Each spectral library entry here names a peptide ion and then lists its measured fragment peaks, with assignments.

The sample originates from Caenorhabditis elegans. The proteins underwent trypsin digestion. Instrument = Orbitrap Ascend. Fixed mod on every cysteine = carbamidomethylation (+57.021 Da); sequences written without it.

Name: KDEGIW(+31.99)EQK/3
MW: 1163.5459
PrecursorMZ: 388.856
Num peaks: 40
84.044 30 imm. E-H2O
84.081 100 imm. K-NH3
86.096 83 imm. L/I
99.055 17
102.055 11 imm. E
120.081 11
129.102 40 y1-H2O
130.086 15 y1-NH3
146.060 26
147.113 21 y1
158.092 12
174.055 65
175.119 72
176.020 18
178.016 14
202.050 15
226.118 11 b2-H2O
239.175 73
244.129 23 b2
246.156 28
257.161 13 y2-H2O
258.144 36 y2-NH3
267.170 15
275.171 12 y2
301.151 11
329.193 98
359.240 20
369.177 15
386.203 43 y3-H2O
394.172 14
404.214 12 y3
412.182 33 b4-H2O
419.265 28
430.193 51 b4
474.269 17
492.256 69
543.278 19 b5
560.303 21
605.257 32 y4-NH3
622.283 55 y4
Reliability: 0.90

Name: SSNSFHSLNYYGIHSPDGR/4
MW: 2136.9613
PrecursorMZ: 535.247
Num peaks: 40
110.071 30 imm. H
120.571 28
129.066 18
136.076 34 imm. Y
147.076 49 a2
157.061 15 b2-H2O
173.128 20
175.071 76 b2
203.066 20
213.160 14
232.140 48 y2
269.641 20
334.660 22 y6^2+
444.220 20 y4
501.244 14 y9^2+
528.917 16
530.748 15 parent-H2O^4+
530.995 21 parent-NH3^4+
531.251 45 y5
538.273 50
605.324 17
617.289 24 y16^3+
642.834 35
643.336 35
649.300 14
649.633 36
655.307 77 y17^3+
668.312 25 y6
678.644 15
684.317 31 y18^3+
691.843 14
700.350 100
716.879 18
739.854 25 y13^2+
808.384 15 y14^2+
830.497 33
838.417 19 y8
856.471 14
950.520 17
968.529 16
Reliability: 0.99